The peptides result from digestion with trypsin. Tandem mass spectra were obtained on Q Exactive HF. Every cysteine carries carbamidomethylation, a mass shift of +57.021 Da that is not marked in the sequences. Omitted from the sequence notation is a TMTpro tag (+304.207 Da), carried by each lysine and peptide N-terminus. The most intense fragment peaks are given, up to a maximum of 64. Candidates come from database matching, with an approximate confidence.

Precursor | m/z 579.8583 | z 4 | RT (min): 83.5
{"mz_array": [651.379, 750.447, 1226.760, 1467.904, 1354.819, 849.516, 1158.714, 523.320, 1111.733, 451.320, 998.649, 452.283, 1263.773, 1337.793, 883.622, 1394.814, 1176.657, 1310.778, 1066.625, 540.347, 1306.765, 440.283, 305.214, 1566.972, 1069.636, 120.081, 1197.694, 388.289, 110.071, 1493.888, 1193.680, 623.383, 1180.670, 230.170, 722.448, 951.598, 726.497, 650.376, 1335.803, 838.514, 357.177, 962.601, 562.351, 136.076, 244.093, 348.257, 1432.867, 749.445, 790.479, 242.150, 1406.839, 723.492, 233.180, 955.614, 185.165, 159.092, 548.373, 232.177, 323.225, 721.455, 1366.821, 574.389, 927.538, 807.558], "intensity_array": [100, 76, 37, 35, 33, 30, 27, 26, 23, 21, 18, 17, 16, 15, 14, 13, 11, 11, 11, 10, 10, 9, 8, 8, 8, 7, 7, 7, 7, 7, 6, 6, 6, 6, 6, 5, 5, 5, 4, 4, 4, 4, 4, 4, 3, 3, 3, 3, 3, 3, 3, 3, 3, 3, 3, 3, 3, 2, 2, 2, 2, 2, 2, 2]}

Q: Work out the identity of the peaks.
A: 451.320: y1 +K; 883.622: y2 +K; 998.649: y3 +D; 1111.733: y4 +L; 1226.760: y5 +D; 1354.819: y6 +Q; 1467.904: y7 +L; 1566.972: y8 +V; 452.283: b1 +F; 523.320: b2 +A; 651.379: b3 +Q; 750.447: b4 +V; 849.516: b5 +V; 962.601: b6 +L; 1337.793: y6-17; 623.383: a3; 722.448: a4; 1158.714: prec(2+); 242.150: int(LQ); 244.093: int(QD); 357.177: int(LQD); 440.283: int(QVVL); 120.081: F immonium; 305.214: cleaved tag

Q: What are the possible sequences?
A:
  FAQVVLQDLDKK (very high, 99%)

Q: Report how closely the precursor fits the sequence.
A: Error in ppm: +0.3 (calculated m/z 579.8581).